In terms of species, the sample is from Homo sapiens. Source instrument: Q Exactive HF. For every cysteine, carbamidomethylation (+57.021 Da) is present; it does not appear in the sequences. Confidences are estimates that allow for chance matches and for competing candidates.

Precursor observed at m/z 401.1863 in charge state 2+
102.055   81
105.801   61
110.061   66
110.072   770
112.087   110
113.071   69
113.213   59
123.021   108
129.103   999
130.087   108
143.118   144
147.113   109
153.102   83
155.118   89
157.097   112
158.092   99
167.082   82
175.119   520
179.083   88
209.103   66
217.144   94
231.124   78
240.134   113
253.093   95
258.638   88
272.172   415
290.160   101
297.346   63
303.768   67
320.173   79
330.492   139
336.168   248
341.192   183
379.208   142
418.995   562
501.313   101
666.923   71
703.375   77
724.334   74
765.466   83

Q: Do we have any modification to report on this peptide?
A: Yes, it bears phosphorylation on S5.

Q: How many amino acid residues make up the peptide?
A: Number of residues: 7.

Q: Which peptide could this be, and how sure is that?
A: PPAPS(ph)PR
Confidence in the match: 99%

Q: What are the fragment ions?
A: imm. R-NH3 112.087 | y1-NH3 158.092 | y1 175.119 | y2 272.172 | y3-H3PO4 341.192